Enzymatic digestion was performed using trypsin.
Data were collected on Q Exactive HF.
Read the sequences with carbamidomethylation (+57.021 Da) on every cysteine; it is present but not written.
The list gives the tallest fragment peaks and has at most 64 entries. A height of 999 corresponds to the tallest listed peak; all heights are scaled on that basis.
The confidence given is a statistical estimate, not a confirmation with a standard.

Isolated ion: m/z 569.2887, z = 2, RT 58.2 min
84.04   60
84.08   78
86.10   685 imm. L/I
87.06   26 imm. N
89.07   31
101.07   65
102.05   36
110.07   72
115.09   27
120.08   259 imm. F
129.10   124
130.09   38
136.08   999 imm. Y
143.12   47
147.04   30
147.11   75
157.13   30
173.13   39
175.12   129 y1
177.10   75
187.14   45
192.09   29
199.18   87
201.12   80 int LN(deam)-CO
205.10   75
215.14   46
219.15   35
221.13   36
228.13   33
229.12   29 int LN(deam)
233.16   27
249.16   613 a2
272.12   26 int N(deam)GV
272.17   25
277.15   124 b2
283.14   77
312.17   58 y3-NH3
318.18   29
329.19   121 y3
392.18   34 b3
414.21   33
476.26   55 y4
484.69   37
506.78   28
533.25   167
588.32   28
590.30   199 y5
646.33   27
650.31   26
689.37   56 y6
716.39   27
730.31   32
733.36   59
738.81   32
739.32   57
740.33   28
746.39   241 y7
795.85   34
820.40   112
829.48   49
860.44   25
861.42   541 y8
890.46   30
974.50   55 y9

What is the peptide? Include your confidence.
YLN(deam)GVNFPGR
Certainty: firm, 99%
Competing matches: none